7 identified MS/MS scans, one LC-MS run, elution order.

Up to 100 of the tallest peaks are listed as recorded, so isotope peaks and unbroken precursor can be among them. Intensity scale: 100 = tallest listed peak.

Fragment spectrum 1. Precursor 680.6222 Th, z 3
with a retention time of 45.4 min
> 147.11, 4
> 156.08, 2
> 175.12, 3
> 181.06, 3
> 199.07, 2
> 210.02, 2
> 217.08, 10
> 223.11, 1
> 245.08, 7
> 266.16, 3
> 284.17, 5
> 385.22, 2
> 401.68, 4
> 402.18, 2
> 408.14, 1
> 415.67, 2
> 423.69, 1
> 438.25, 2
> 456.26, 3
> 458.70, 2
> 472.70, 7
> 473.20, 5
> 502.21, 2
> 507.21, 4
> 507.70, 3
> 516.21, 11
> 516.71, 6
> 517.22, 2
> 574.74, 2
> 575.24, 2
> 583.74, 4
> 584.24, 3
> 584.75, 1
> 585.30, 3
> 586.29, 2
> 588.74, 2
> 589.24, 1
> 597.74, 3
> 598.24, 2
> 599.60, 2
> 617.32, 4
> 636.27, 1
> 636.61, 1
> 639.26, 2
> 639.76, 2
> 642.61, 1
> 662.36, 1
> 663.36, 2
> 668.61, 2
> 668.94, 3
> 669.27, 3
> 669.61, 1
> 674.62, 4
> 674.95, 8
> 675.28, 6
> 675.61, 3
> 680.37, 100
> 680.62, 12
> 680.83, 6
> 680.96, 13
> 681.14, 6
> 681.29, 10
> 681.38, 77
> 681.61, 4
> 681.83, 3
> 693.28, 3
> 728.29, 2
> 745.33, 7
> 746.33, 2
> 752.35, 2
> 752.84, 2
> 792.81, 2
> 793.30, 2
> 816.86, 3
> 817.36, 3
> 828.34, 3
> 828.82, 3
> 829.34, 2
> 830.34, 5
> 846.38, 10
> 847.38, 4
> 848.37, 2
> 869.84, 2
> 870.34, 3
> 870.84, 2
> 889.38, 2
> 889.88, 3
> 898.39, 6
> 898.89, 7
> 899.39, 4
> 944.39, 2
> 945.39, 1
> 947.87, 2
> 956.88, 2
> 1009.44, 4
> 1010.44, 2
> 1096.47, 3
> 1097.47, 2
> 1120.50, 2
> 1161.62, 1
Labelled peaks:
147.11,y1 +K
284.17,y2 +H
385.22,y3 +T
456.26,y4 +A
585.30,y5 +E
745.33,y6 +C[Carbamidomethyl]
846.38,y7 +T
423.69,y7^2
1009.44,y8 +Y
1096.47,y9 +S
752.35,y12^2 +RHN
816.86,y13^2 +E
898.39,y14^2 +Y
245.08,b2 +DE
408.14,b3 +Y
693.28,b5 +ER
830.34,b6 +H
415.67,b6^2
944.39,b7 +N
472.70,b7^2
516.21,b8^2 +S
597.74,b9^2 +Y
728.29,b11^2 +TC[Carbamidomethyl]
792.81,b12^2 +E
266.16,y2-H2O
438.25,y4-H2O
889.38,y14-H2O^2
889.88,y14-NH3^2
507.21,b8-H2O^2
588.74,b9-H2O^2
639.26,b10-H2O^2
639.76,b10-NH3^2
869.84,b14-H2O^2
870.34,b14-NH3^2
217.08,a2
674.62,prec-H2O^3
674.95,prec-NH3^3
473.20,b7^2 iso1
507.70,b8-H2O^2 iso1
516.71,b8^2 iso1
589.24,b9-H2O^2 iso1
598.24,b9^2 iso1
675.28,prec-NH3^3 iso1
675.61,prec-NH3^3 iso2
746.33,y6 iso1
793.30,b12^2 iso1
817.36,y13^2 iso1
847.38,y7 iso1
848.37,y7 iso2
870.84,b14-NH3^2 iso1
898.89,y14^2 iso1
899.39,y14^2 iso2
945.39,b7 iso1
1010.44,y8 iso1
1097.47,y9 iso1
Leading candidate: DEYERHNSYTC[Carbamidomethyl]EATHK
ID confidence: confident
Lower-ranked matches: none close

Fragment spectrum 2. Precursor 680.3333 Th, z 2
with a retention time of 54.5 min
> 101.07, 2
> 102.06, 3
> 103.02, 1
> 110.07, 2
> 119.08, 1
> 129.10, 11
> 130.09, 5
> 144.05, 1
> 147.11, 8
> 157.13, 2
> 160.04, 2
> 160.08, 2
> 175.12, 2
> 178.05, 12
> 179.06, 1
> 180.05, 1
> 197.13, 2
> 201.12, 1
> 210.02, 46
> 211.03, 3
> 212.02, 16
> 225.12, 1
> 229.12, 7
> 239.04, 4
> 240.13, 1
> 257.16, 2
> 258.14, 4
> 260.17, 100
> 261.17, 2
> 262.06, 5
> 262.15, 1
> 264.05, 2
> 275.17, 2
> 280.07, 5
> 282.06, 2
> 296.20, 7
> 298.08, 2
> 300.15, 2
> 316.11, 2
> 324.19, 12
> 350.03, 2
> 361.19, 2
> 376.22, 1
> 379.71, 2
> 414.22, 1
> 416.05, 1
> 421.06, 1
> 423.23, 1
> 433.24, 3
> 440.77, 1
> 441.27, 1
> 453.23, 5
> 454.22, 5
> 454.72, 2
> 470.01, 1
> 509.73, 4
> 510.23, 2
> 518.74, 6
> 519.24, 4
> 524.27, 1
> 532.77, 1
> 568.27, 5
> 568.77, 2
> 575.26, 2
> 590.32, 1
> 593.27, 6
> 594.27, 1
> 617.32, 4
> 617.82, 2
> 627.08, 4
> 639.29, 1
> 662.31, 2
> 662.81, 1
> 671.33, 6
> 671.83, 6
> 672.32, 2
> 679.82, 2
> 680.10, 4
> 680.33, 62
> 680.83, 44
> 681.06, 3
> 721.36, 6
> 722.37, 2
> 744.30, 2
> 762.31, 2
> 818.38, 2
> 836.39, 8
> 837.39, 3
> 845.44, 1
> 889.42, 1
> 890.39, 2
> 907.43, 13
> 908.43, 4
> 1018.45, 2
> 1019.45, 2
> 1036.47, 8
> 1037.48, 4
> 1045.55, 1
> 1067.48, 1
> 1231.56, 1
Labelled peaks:
147.11,y1 +K
275.17,y2 +Q
376.22,y3 +T
433.24,y4 +G
593.27,y5 +C[Carbamidomethyl]
721.36,y6 +K
361.19,y6^2
836.39,y7 +D
907.43,y8 +A
454.22,y8^2
1036.47,y9 +E
518.74,y9^2
568.27,y10^2 +V
225.12,b2 +[Gln->pyro-Glu]-QL
324.19,b3 +V
453.23,b4 +E
524.27,b5 +A
639.29,b6 +D
129.10,y1-H2O
130.09,y1-NH3
257.16,y2-H2O
258.14,y2-NH3
575.26,y5-H2O
818.38,y7-H2O
889.42,y8-H2O
1018.45,y9-H2O
509.73,y9-H2O^2
1067.48,b10-H2O
197.13,a2
296.20,a3
671.33,prec-H2O^2
680.33,prec^2
300.15,VEA internal
316.11,EAD internal
101.07,imm Q
102.06,imm E
454.72,y8^2 iso1
510.23,y9-H2O^2 iso1
519.24,y9^2 iso1
568.77,y10^2 iso1
594.27,y5 iso1
671.83,prec-H2O^2 iso1
680.83,prec^2 iso1
722.37,y6 iso1
837.39,y7 iso1
908.43,y8 iso1
1019.45,y9-H2O iso1
1037.48,y9 iso1
Leading candidate: [Gln->pyro-Glu]-QLVEADKC[Carbamidomethyl]GTQK
ID confidence: confident
Lower-ranked matches: none close

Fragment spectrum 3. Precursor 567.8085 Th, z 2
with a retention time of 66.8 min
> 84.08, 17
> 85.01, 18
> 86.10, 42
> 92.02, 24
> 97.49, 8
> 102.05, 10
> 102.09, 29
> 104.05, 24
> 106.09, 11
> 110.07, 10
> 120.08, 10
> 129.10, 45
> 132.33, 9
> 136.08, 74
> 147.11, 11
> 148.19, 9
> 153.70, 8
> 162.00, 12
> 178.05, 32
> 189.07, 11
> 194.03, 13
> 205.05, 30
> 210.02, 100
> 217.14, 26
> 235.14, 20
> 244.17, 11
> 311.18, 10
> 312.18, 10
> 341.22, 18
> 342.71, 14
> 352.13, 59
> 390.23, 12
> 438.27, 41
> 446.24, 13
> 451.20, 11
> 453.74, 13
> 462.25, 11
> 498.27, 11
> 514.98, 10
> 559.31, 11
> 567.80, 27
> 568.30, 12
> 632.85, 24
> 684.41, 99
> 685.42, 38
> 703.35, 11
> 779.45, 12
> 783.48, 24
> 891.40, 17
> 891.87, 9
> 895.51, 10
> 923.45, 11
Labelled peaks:
147.11,y1 +K
684.41,y7
342.71,y7^2
783.48,y8 +V
189.07,b2 +MG
352.13,b3 +Y
451.20,b4 +V
129.10,y1-H2O
311.18,PGR internal
84.08,imm K-NH3
86.10,imm L/I
104.05,imm M
136.08,imm Y
685.42,y7 iso1
Leading candidate: MGYVPGRGLGK
ID confidence: probable
Lower-ranked matches: none close

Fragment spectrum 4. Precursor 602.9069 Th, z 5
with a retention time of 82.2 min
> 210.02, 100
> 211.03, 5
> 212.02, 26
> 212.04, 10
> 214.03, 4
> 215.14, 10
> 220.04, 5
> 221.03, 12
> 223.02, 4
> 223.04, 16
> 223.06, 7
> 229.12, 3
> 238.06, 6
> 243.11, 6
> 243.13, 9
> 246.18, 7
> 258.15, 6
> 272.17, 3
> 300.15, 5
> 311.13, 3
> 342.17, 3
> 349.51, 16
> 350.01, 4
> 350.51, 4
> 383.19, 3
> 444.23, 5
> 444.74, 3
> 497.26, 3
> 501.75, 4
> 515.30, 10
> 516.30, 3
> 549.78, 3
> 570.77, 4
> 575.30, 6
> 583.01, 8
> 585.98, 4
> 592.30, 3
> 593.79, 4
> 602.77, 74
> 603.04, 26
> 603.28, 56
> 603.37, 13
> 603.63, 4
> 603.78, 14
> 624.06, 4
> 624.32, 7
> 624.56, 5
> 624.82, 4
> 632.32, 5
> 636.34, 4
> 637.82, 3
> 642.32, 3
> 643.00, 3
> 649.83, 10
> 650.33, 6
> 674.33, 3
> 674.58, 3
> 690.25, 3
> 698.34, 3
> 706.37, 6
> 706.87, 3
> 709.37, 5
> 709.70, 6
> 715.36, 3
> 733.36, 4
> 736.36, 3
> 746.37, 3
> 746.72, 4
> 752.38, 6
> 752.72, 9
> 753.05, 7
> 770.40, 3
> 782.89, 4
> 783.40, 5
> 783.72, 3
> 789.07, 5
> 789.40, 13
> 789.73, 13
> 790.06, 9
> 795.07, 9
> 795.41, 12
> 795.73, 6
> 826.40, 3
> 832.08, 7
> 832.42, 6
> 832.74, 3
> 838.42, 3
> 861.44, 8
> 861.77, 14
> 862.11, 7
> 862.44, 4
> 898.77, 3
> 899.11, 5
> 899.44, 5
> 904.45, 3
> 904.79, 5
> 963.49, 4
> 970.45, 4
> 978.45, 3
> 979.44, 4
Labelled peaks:
246.18,y2 +VK
632.32,y5 +EQE
970.45,y8 +SNH
549.78,y9^2 +K
649.83,y11^2 +SL
706.37,y12^2 +L
770.40,y13^2 +Q
963.49,y16^2 +KEE
709.37,y18^3 +SL
752.38,y19^3 +E
795.07,y20^3 +Q
861.44,y22^3 +AQ
904.45,y23^3 +E
300.15,b3 +ADL
826.40,y14-NH3^2
650.33,y11^2 iso1
706.87,y12^2 iso1
709.70,y18^3 iso1
752.72,y19^3 iso1
753.05,y19^3 iso2
795.41,y20^3 iso1
795.73,y20^3 iso2
861.77,y22^3 iso1
862.11,y22^3 iso2
862.44,y22^3 iso3
Leading candidate: ADLEAQQESLKEEQLSLKSNHEQEVK
ID confidence: confident
Lower-ranked matches: none close

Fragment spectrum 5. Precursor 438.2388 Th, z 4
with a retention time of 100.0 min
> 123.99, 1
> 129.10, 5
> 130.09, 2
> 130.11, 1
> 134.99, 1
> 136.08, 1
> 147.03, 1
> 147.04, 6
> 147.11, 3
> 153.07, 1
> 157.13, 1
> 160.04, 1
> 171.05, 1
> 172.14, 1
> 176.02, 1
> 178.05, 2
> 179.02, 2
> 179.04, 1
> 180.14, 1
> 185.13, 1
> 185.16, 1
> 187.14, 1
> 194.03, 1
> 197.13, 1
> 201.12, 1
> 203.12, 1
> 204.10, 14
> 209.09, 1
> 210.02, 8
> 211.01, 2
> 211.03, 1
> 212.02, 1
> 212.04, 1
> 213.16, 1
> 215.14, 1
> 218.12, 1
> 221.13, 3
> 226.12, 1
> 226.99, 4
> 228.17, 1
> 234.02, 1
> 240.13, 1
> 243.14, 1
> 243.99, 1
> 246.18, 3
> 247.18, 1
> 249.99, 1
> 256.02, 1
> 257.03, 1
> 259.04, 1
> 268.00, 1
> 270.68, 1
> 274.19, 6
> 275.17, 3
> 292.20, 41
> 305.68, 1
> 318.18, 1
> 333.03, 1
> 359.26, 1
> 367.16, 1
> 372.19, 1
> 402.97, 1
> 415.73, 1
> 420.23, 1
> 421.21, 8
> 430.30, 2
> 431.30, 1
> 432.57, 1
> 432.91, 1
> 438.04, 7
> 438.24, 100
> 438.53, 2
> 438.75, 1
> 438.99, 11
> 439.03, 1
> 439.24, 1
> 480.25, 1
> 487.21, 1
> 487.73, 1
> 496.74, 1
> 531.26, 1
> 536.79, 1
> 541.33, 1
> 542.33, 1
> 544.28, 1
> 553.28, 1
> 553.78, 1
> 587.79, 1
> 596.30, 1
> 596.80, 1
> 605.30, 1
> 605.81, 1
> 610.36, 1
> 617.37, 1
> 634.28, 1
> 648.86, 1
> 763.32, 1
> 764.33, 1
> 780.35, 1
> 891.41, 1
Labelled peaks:
147.11,y1 +K
246.18,y2 +V
359.26,y3 +I
180.14,y3^2
430.30,y4 +A
243.14,b2 +NK
372.19,b3 +E
487.21,b4 +D
634.28,b5 +F
763.32,b6 +E
891.41,b7 +K
496.74,b8^2 +T
553.28,b9^2 +L
129.10,y1-H2O
130.09,y1-NH3
228.17,y2-H2O
541.33,y5-NH3
226.12,b2-NH3
487.73,b8-H2O^2
587.79,b10-H2O^2
438.24,prec^4
130.11,y1-H2O iso1
247.18,y2 iso1
431.30,y4 iso1
553.78,b9^2 iso1
764.33,b6 iso1
Leading candidate: NKEDFEKTLSQAIVK
ID confidence: probable
Lower-ranked matches: none close

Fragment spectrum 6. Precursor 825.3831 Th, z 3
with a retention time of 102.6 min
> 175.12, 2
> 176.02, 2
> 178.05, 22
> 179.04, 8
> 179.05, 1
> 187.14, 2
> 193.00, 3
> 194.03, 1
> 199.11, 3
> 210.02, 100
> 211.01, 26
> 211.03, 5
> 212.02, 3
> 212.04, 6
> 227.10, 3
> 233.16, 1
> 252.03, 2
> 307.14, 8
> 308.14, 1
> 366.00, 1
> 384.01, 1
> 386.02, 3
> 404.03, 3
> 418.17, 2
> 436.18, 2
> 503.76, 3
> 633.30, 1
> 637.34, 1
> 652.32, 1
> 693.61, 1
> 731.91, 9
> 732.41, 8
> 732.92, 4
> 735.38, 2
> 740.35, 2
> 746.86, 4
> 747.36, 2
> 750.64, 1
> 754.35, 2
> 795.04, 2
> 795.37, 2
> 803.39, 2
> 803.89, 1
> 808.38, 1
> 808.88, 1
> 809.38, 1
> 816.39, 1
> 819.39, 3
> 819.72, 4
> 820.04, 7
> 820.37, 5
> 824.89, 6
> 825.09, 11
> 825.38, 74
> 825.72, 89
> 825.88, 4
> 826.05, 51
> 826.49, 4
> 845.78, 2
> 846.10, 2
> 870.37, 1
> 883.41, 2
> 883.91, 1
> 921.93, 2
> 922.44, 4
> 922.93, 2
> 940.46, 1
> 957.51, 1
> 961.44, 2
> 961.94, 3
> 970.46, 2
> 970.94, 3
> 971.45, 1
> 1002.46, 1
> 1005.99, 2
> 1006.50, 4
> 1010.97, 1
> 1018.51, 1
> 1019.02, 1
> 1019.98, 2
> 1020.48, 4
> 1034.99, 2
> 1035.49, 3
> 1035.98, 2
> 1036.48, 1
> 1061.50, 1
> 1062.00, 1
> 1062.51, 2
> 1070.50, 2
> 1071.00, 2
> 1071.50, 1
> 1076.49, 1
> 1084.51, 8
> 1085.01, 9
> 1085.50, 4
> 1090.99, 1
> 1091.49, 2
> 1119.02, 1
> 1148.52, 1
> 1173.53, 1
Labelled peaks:
307.14,y2 +C[Carbamidomethyl]K
436.18,y3 +E
870.37,y14^2
1090.99,y18^2
735.38,b6
1006.50,b8 +RD
503.76,b8^2
746.86,b12^2
803.39,b13^2 +L
883.41,b14^2 +C[Carbamidomethyl]
970.46,b16^2 +SS
1019.98,b17^2 +V
1084.51,b18^2 +E
418.17,y3-H2O
961.44,b16-H2O^2
1010.97,b17-H2O^2
819.39,prec-H2O^3
825.38,prec^3
308.14,y2 iso1
747.36,b12^2 iso1
803.89,b13^2 iso1
819.72,prec-H2O^3 iso1
825.72,prec^3 iso1
826.05,prec^3 iso2
883.91,b14^2 iso1
961.94,b16-H2O^2 iso1
1020.48,b17^2 iso1
1085.01,b18^2 iso1
1085.50,b18^2 iso2
1091.49,y18^2 iso1
Leading candidate: HRVLNDRDEEVELC[Carbamidomethyl]SSVEC[Carbamidomethyl]K
ID confidence: probable
Lower-ranked matches: none close

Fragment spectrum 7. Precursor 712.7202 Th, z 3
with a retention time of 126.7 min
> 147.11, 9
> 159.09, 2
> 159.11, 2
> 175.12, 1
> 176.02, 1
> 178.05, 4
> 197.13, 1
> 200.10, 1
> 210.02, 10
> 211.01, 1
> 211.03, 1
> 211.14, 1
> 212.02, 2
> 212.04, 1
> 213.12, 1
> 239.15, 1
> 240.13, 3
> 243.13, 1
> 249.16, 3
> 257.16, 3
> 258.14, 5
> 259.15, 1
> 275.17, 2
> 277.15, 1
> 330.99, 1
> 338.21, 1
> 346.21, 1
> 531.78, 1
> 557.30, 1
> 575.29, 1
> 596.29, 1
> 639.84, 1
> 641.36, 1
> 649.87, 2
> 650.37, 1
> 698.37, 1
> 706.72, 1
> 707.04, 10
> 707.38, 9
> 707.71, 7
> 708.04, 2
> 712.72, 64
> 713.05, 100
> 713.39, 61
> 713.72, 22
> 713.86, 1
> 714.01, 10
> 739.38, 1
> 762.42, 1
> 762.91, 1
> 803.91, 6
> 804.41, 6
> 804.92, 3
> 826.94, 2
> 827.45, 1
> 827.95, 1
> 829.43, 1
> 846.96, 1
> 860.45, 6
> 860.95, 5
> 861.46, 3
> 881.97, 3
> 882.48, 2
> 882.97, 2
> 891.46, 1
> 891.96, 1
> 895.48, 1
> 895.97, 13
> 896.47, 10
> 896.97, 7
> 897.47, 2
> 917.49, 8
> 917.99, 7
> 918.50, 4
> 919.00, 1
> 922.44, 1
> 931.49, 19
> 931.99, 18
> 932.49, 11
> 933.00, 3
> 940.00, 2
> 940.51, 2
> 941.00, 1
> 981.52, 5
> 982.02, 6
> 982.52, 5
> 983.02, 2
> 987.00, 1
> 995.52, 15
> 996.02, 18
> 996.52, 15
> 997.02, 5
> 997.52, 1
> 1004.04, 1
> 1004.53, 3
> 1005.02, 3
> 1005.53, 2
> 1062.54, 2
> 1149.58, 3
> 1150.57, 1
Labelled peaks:
147.11,y1 +K
275.17,y2 +Q
346.21,y3 +A
649.87,y11^2
338.21,b3 +[Gln->pyro-Glu]-QLL
596.29,b5 +EE
639.84,b10^2
739.38,b12^2 +QA
803.91,b13^2 +E
860.45,b14^2 +L
895.97,b15^2 +A
931.49,b16^2 +A
995.52,b17^2 +Q
257.16,y2-H2O
258.14,y2-NH3
641.36,y6-H2O
762.42,y13-NH3^2
826.94,y14-NH3^2
891.46,y15-NH3^2
1004.53,y17-NH3^2
987.00,b17-NH3^2
197.13,a2
706.72,prec-H2O^3
707.04,prec-NH3^3
712.72,prec^3
200.10,QA internal
243.13,LE internal
259.15,y2-NH3 iso1
650.37,y11^2 iso1
707.38,prec-NH3^3 iso1
707.71,prec-NH3^3 iso2
708.04,prec-NH3^3 iso3
713.05,prec^3 iso1
713.39,prec^3 iso2
713.72,prec^3 iso3
804.41,b13^2 iso1
804.92,b13^2 iso2
827.45,y14-NH3^2 iso1
827.95,y14-NH3^2 iso2
860.95,b14^2 iso1
861.46,b14^2 iso2
891.96,y15-NH3^2 iso1
896.47,b15^2 iso1
896.97,b15^2 iso2
897.47,b15^2 iso3
931.99,b16^2 iso1
932.49,b16^2 iso2
933.00,b16^2 iso3
996.02,b17^2 iso1
996.52,b17^2 iso2
997.02,b17^2 iso3
1005.02,y17-NH3^2 iso1
1005.53,y17-NH3^2 iso2
Leading candidate: [Gln->pyro-Glu]-QLLEELERQRQAELAAQK
ID confidence: confident
Lower-ranked matches: none close

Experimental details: The study covers Homo sapiens and Mus musculus. The digesting enzyme was trypsin. Measured on Q Exactive.